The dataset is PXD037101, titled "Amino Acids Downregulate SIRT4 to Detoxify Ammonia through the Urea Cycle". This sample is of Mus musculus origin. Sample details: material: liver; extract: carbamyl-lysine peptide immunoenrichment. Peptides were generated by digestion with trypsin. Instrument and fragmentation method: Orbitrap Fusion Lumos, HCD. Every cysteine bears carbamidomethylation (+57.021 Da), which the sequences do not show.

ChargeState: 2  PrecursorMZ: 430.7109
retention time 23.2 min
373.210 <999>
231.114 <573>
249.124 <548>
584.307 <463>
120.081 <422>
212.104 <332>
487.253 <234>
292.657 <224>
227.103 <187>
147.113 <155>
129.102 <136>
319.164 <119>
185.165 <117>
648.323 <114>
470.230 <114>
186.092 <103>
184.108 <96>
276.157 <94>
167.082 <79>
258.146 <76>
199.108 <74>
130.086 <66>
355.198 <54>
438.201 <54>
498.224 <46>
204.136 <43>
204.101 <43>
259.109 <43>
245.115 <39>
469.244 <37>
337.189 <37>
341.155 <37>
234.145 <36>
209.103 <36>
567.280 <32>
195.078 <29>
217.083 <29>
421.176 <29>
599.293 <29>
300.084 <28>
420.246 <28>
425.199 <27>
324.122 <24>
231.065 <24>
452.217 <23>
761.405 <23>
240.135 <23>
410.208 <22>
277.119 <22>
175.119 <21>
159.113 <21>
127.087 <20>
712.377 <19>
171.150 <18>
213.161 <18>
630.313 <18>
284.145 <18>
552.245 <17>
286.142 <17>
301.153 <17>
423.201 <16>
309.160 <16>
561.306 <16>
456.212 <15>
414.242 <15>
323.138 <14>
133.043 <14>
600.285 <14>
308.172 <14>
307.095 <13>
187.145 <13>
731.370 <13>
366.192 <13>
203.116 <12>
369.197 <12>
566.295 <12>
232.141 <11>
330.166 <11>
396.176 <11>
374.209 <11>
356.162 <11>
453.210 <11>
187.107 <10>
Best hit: EFPNPEK
Confidence in the match: near certain
Mods: none
Molecular formula: C39H57N9O13
Precursor mass error: -0.4 ppm
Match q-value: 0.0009
Order taken from the database: none
Ion assignments:
y3	373.210
a2	249.124
y5	584.307
F immonium	120.081
int(PN)	212.104
y4	487.253
y5++	292.657
int(PE)	227.103
y1	147.113
y1-H2O	129.102
y4-NH3	470.230
int(PN-CO)	184.108
y2	276.157
y2-H2O	258.146
int(PE-CO)	199.108
y1-NH3	130.086
y3-H2O	355.198
int(PNPE)	438.201
b2-H2O	259.109
y4-H2O	469.244
y5-NH3	567.280
b2	277.119
y5-NH3++	284.145
y6	731.370
y6++	366.192
y5-H2O	566.295
b3-H2O	356.162